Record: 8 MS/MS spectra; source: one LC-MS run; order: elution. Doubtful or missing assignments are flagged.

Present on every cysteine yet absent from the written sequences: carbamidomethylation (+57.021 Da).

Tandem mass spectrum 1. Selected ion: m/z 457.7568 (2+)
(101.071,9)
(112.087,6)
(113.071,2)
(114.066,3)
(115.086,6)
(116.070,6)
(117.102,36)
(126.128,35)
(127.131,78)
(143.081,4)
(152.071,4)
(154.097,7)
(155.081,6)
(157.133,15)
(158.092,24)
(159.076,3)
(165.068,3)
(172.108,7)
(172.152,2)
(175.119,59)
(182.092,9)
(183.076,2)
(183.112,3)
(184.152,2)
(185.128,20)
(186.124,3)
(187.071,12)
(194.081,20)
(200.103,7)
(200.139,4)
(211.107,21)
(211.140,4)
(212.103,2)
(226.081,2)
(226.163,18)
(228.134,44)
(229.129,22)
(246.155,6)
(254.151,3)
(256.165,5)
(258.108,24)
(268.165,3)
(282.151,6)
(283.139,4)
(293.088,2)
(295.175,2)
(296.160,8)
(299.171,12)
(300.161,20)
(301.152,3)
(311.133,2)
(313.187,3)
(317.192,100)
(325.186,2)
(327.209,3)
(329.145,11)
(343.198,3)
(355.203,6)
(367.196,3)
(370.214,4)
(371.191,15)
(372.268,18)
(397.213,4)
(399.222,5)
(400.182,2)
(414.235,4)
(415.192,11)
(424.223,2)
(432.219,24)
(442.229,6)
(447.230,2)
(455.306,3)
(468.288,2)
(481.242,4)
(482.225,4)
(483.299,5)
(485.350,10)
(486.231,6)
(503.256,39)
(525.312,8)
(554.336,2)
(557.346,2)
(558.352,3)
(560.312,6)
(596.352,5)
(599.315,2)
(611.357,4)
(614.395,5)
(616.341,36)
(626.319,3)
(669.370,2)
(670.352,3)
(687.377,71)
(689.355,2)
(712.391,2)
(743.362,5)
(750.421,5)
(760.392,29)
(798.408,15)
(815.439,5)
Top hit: ALNAIAEGR (confidence 55%); else ALNIAAEGR (confidence 15%)
These differ by one swap of neighbours.
Neutral mass: 913.499 Da
Assigned peaks for the first candidate: 112.087 is imm(R-NH3), 157.133 is a2, 158.092 is y1-NH3, 175.119 is y1, 185.128 is b2, 256.165 is int AIA, 258.108 is int AEG, 299.171 is b3, 300.161 is y6-NH3^2, 371.191 is int IAEG, 415.192 is y4-NH3, 432.219 is y4, 599.315 is y6-NH3, 616.341 is y6

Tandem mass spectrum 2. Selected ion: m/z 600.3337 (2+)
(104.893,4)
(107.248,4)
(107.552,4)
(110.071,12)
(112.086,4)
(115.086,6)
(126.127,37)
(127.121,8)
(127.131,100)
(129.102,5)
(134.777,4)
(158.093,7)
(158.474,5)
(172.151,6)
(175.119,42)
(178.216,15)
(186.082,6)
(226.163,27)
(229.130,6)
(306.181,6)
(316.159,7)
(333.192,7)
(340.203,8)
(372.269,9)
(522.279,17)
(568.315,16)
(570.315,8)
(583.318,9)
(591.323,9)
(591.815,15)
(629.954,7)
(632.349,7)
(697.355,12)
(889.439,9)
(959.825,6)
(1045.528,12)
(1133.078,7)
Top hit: no confident match
Neutral mass: 1198.653 Da

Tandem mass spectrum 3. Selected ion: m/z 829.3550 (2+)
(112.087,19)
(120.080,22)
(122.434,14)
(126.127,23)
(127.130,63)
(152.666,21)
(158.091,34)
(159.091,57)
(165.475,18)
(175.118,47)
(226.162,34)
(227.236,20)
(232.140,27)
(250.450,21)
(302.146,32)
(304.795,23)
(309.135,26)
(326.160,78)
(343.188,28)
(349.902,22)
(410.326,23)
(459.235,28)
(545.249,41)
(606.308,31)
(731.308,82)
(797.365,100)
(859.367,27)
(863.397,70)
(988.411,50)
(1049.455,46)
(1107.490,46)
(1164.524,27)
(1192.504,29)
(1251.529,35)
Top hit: WRSDADGAEFGM(+15.99)SGR (confidence 98%)
Neutral mass: 1656.695 Da
Assigned peaks: 112.087 is imm(R-NH3), 120.080 is imm(F), 158.091 is y1-NH3, 159.091 is imm(W), 175.118 is y1, 232.140 is y2, 302.146 is y3-NH3, 326.160 is b2-NH3, 343.188 is b2, 545.249 is b4, 731.308 is b6, 859.367 is b8, 863.397 is y9-CH4SO, 988.411 is b9, 1049.455 is y11-CH4SO, 1192.504 is b11, 1251.529 is y13-CH4SO

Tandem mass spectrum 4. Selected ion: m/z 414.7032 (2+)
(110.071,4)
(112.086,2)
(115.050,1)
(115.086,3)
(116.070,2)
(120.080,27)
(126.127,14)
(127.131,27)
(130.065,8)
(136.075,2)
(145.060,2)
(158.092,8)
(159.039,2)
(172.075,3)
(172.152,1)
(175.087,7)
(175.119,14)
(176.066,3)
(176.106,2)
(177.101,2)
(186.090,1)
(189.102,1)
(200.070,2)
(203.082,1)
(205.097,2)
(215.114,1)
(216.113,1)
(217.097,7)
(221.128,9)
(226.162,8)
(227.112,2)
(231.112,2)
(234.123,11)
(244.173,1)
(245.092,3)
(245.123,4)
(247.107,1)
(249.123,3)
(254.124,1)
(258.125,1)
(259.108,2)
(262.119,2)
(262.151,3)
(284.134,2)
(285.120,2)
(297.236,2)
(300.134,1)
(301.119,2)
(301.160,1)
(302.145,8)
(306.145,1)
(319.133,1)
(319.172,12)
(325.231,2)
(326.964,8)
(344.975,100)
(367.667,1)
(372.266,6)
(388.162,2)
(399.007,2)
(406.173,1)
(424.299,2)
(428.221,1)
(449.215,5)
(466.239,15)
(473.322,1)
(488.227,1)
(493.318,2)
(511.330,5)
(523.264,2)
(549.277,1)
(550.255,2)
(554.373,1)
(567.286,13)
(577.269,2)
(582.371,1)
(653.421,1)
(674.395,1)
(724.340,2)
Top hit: NFTFGSR (confidence 90%)
Neutral mass: 827.392 Da
Assigned peaks: 112.086 is imm(R-NH3), 120.080 is imm(F), 158.092 is y1-NH3, 175.119 is y1, 234.123 is a2, 245.092 is b2-NH3, 245.123 is y2-NH3, 262.119 is b2, 262.151 is y2, 301.160 is y3-H2O, 302.145 is y3-NH3, 306.145 is int TFG, 319.172 is y3, 449.215 is y4-NH3, 466.239 is y4, 549.277 is y5-H2O, 550.255 is y5-NH3, 567.286 is y5

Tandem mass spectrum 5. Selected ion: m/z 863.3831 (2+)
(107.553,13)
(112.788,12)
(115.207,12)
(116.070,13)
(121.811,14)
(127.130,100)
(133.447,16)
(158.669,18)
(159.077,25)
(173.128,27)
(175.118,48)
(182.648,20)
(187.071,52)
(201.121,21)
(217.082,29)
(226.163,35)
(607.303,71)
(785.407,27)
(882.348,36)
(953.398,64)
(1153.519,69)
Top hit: ADADTVSIACDETTTR (confidence 90%)
Neutral mass: 1724.752 Da
Assigned peaks: 159.077 is a2, 173.128 is int TV-CO, 175.118 is y1, 187.071 is b2, 201.121 is int TV, 217.082 is int DT, 607.303 is y5, 882.348 is y7, 953.398 is y8, 1153.519 is y10

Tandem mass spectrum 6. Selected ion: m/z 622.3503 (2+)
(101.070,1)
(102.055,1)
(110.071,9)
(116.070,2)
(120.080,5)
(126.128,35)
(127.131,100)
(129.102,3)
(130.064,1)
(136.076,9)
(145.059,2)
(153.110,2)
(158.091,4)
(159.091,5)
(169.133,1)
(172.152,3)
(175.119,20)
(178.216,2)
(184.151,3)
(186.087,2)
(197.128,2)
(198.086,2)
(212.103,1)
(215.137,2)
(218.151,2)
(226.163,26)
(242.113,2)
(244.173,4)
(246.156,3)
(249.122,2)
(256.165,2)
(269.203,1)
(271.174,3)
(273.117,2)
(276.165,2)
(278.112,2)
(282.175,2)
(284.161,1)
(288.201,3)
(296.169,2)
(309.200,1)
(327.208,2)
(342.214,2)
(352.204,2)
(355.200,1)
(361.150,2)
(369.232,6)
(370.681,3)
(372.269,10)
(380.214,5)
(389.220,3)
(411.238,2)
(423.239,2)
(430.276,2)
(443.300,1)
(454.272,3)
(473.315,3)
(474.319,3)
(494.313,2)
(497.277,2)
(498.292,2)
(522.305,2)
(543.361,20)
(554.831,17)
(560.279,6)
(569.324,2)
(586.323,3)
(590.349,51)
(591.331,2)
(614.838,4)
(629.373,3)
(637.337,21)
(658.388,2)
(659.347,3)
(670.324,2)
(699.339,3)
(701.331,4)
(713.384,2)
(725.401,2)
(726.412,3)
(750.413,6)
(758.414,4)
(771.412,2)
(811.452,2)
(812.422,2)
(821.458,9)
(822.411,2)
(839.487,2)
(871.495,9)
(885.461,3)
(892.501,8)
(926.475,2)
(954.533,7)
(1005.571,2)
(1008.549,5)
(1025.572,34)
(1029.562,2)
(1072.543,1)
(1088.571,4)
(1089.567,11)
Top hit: unidentified
Neutral mass: 1242.686 Da

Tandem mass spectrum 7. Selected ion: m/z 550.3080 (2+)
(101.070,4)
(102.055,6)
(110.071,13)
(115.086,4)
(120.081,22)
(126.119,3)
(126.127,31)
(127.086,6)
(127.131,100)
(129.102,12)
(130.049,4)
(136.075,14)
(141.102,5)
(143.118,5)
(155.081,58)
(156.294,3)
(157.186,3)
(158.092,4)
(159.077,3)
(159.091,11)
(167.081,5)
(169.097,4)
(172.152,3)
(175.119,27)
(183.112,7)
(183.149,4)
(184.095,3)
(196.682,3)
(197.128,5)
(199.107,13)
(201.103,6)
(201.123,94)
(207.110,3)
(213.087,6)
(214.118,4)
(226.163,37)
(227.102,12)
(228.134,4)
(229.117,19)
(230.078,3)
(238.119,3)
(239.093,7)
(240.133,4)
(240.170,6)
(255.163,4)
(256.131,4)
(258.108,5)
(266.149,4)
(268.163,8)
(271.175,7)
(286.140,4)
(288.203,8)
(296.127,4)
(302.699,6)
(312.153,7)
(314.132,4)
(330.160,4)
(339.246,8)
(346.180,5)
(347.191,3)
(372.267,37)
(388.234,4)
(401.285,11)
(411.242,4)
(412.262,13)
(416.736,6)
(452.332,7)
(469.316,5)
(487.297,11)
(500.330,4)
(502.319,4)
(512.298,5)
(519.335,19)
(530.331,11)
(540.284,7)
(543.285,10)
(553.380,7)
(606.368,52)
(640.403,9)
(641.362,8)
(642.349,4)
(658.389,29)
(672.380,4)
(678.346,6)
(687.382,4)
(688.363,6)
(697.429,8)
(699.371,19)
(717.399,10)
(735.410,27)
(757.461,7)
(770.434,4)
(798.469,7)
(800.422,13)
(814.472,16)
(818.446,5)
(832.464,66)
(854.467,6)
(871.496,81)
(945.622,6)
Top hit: DLGGVQELLR (confidence 99%)
Neutral mass: 1098.601 Da
Assigned peaks: 101.070 is imm(Q), 102.055 is imm(E), 158.092 is y1-NH3, 175.119 is y1, 201.123 is a2, 214.118 is int GGV, 228.134 is int LGG, 229.117 is b2, 271.175 is y2-NH3, 286.140 is b3, 288.203 is y2, 401.285 is y3, 530.331 is y4, 641.362 is y5-NH3, 658.389 is y5, 757.461 is y6, 814.472 is y7, 854.467 is y8-NH3, 871.496 is y8

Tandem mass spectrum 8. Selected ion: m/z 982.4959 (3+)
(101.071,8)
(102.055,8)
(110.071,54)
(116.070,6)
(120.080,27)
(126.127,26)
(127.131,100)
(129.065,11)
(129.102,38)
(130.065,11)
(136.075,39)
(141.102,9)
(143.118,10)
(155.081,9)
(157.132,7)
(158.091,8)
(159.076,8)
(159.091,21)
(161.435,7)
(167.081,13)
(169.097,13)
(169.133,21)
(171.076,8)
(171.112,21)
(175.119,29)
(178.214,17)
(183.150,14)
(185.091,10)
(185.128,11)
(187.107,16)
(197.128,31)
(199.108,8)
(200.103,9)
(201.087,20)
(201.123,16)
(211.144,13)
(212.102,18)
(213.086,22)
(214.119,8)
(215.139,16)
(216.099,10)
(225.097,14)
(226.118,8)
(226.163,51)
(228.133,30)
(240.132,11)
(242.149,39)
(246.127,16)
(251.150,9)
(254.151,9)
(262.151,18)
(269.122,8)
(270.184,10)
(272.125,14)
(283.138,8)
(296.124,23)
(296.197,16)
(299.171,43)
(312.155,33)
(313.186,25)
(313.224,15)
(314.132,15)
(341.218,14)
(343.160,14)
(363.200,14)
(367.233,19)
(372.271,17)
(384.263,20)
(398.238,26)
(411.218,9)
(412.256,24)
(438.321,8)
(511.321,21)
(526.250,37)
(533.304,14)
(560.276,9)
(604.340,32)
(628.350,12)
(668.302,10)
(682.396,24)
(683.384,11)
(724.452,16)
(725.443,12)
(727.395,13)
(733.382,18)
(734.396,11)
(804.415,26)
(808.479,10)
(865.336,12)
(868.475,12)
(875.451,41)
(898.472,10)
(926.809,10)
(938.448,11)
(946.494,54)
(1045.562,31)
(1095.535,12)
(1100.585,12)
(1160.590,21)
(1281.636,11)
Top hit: LGAVAVPVDVDPDTYCLDVAAAEAAVTSR (confidence 90%)
Neutral mass: 2944.466 Da
Assigned peaks: 102.055 is imm(E), 136.075 is imm(Y), 143.118 is a2, 158.091 is y1-NH3, 171.112 is b2, 175.119 is y1, 214.119 is int AAA, 228.133 is int GAV, 242.149 is b3, 262.151 is y2, 272.125 is int AAE, 296.124 is int PDT-H2O, 296.197 is int VPV, 299.171 is int GAVA, 312.155 is int PVD, 313.186 is int VAAA, 313.224 is a4, 314.132 is int PDT, 341.218 is b4, 343.160 is int AAAE, 363.200 is y3, 367.233 is int VAVP, 384.263 is a5, 412.256 is b5, 511.321 is b6, 526.250 is int PVDVD, 533.304 is y5, 604.340 is y6, 733.382 is y7, 804.415 is y8, 875.451 is y9, 946.494 is y10, 1045.562 is y11, 1160.590 is y12

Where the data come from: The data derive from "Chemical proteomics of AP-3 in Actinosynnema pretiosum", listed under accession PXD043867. Organism of origin: Actinosynnema pretiosum. The study asks which proteins of the ansamitocin P-3 (AP-3) producer Actinosynnema pretiosum bind its own product. Cell lysates were photo-crosslinked with an AP-3-derived diazirine-alkyne probe (QG-YNE) or a control probe lacking AP-3 (dead-YNE), enriched on streptavidin, and compared by TMT 2-plex in three assays with different UV exposure times. Conditions of this sample: strain: ATCC 31280; material: mycelium cell lysate; genotype: wild type; extract: photoaffinity probe pull-down, streptavidin enrichment; tmt mix: dead-YNE control probe (126) and QG-YNE AP-3 probe (127). Digestion of the proteins employed trypsin. Which instrument and fragmentation? Orbitrap Fusion Lumos and HCD.